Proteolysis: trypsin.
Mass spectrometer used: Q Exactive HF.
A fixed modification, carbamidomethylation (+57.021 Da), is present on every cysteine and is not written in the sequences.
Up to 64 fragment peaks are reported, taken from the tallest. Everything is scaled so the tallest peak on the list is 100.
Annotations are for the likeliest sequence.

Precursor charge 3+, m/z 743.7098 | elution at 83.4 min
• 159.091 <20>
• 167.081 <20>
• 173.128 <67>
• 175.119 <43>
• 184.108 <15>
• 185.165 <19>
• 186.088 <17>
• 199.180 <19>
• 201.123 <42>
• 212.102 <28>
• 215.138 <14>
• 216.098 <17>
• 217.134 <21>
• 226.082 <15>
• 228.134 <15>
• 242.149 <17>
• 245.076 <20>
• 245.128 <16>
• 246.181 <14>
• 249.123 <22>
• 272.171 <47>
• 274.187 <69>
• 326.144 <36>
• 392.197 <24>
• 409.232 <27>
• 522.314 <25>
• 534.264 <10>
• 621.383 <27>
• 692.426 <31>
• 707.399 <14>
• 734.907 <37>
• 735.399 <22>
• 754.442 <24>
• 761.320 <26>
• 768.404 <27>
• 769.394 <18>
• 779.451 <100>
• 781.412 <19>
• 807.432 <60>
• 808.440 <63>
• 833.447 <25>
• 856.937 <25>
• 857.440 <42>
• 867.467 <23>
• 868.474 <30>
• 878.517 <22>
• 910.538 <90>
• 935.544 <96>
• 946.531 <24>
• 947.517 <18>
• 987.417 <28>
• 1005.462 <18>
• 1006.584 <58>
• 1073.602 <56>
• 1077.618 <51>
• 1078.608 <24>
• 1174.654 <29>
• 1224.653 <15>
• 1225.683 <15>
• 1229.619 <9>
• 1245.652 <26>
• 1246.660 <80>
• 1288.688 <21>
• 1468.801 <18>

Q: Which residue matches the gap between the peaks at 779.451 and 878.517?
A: gap=99.066; residue=valine (V); residue mass=99.068

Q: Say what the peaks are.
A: y1 (175.119), y2 (272.171), y3 (409.232), y4 (522.314), y5 (621.383), y6 (692.426), y7 (779.451), y8 (878.517), y9 (935.544), y10 (1006.584), y11 (1077.618), y14 (1468.801), y14^2 (734.907), b7 (761.320), y3-17 (392.197), b9-18 (987.417), AGV internal (228.134)

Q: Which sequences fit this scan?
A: QMDEGSLPFFAAGVSAVIHPR (confidence 99%)
Likely also present: IQGGVQANVIPNNITAVFDVR (3+, m/z 742.40): b2 (242.149), y2 (274.187), b8 (768.404), y7 (807.432), b9 (867.467), y11 (1245.652)